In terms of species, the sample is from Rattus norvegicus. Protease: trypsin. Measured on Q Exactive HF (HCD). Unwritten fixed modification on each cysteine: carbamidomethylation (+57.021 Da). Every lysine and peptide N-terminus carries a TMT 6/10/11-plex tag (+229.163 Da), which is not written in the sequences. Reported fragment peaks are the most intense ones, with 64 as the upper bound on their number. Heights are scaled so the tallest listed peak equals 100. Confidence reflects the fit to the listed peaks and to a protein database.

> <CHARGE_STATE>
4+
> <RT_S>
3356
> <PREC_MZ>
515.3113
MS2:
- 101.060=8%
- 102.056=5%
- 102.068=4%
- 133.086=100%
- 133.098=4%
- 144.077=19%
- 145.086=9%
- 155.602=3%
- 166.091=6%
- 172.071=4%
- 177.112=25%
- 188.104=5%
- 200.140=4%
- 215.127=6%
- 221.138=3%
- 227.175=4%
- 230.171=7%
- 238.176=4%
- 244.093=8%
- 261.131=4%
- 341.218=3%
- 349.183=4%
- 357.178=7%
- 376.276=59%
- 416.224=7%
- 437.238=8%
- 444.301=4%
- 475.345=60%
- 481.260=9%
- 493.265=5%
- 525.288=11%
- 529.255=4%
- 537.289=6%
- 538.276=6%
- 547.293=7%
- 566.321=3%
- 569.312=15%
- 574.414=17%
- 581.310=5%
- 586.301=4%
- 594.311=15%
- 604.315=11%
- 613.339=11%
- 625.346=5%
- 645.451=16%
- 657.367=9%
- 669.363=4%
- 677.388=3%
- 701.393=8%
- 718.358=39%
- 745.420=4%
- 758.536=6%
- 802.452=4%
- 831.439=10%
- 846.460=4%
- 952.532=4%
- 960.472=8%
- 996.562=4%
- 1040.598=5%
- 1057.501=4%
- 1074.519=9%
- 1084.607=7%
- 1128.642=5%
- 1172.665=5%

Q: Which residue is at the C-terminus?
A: Lysine, symbol K.

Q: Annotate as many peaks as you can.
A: 102.056: imm E, 230.171: tag ion, 238.176: y2 2+, 341.218: int(NLL), 357.178: int(NLE), 376.276: y1, 475.345: y2, 547.293: b3, 574.414: y3, 586.301: b4-H2O, 604.315: b4, 645.451: y4, 718.358: b5, 758.536: y5, 831.439: b6, 1057.501: b8-NH3, 1074.519: b8

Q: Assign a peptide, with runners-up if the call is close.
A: ETSGNLENLLLAVVK
Match probability: 0.99

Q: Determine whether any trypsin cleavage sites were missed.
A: None present.

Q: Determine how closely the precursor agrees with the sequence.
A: The error is +1.1 ppm, given a calculated m/z of 515.3107.

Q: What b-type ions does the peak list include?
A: b3, b4, b5, b6 and b8.